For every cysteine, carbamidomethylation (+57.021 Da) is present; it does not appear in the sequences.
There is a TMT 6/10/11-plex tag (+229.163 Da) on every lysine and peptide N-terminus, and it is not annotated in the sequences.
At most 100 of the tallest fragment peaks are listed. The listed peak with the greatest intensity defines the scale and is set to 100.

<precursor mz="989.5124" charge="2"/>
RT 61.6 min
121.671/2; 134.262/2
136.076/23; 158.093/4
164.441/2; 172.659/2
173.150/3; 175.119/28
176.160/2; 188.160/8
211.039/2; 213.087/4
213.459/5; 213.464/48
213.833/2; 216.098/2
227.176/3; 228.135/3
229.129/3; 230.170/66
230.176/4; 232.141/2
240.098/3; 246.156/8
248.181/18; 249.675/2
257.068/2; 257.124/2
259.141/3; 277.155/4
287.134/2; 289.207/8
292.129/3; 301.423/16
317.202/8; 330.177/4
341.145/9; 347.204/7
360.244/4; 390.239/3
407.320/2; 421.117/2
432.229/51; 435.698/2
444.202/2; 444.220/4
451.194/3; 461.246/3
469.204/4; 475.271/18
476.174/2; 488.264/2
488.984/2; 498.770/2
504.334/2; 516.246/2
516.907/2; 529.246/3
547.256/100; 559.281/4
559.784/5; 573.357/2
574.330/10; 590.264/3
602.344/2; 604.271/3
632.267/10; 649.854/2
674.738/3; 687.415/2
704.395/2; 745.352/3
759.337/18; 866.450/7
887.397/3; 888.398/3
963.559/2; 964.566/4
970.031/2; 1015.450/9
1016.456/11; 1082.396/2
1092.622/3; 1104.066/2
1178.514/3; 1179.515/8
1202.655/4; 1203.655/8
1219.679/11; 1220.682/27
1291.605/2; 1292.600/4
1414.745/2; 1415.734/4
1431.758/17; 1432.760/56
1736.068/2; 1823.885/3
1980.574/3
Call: SDDPDQQYLILNTAR
Certainty: 99%
Monoisotopic mass: 1977.0006 Da
Precursor error: +4.9 ppm
Intensity explained: 58%
Cleavages seen: 13 of 14
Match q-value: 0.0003
Protein: Vacuolar protein sorting-associated protein 35 (Vps35, Q9EQH3)
Position in protein: 500-514
Protein's organism: Mus musculus
Neutral mass: 1977.010 Da
Fragment matches: 175.119 y1; 246.156 y2; 347.204 y3; 461.246 y4; 574.330 y5; 687.415 y6; 963.559 y8; 1219.679 y10; 1431.758 y12; 317.202 b1; 432.229 b2; 547.256 b3; 759.337 b5; 887.397 b6; 1015.450 b7; 1178.514 b8; 1291.605 b9; 158.093 y1-NH3; 229.129 y2-NH3; 330.177 y3-NH3; 444.220 y4-NH3; 1202.655 y10-NH3; 1414.745 y12-NH3; 529.246 b3-H2O; 289.207 a1; 213.087 internal-DP; 216.098 internal-NT; 227.176 internal-LI; 228.135 internal-LN; 257.124 internal-QQ; 277.155 internal-YL; 287.134 internal-NTA; 292.129 internal-QY; 341.145 internal-PDQ; 390.239 internal-YLI; 469.204 internal-PDQQ; 632.267 internal-PDQQY; 745.352 internal-PDQQYL; 136.076 immonium Y; 230.170 intact tag; 1016.456 b7+i

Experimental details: Sample: Mus musculus. Insoluble proteome of hippocampus from 12-month-old wild-type and N40K transgenic mice (splicing-related Alzheimer's disease model) was profiled to find protein changes in insoluble fractions. Samples were TMT-multiplexed and fractionated by basic pH reverse-phase chromatography before LC-MS/MS. Sample conditions: run type: fraction series; material: hippocampus; time: 12 months of age; extract: RIPA-insoluble fraction (8 M urea, 2% SDS); tmt mix: wild type and N40K transgenic; fraction: 29. The proteins were cleaved with trypsin. These are HCD spectra acquired on Q Exactive HF.